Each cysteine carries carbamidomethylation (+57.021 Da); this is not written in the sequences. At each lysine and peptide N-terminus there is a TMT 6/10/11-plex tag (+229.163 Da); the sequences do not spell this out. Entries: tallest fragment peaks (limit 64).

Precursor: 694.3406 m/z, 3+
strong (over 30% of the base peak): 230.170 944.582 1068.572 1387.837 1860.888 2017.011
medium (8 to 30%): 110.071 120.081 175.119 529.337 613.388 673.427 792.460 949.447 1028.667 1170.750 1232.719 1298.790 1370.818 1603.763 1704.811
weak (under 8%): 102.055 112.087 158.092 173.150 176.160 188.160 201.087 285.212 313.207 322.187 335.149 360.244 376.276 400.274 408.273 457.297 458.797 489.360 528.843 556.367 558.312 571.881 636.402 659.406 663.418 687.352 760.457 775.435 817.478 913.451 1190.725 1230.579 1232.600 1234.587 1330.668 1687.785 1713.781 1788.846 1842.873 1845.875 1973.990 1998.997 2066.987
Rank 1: M[Oxidation]TGSEFDFEEMKR [0.99]
Precursor mass error: -0.5 ppm; Share of listed intensity explained: 33%; Bond coverage: 7 of 12; Source protein: Rab GDP dissociation inhibitor beta (GDI2, P50395); Position in protein: 424-436; Order not shown by the fragments: G3-E5, F6-D7, F8-E9, M11-K12
Fragment assignments: 1068.57 (y6), 230.17 (intact tag), 1603.76 (y11), 120.08 (F immonium), 175.12 (y1), 949.45 (b7-CH4SO), 792.46 (y4), 1704.81 (y12), 687.35 (b5-CH4SO), 663.42 (y3), 1330.67 (y8), 102.06 (E immonium), 558.31 (b4-CH4SO), 112.09 (R-NH3 immonium), 1687.79 (y12-NH3), 158.09 (y1-NH3), 775.44 (y4-NH3)

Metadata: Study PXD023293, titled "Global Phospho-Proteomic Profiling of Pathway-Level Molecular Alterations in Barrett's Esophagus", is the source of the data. The sample under study is from Homo sapiens. Sample details: material: esophageal biopsy; multiplexed: Barrett's esophagus, paired adjacent normal and non-Barrett's control biopsies. The digest was prepared with trypsin. The instrument in this experiment was Q Exactive HF-X. Fragment peaks have been charge-reduced to 1+ wherever their charge could be determined.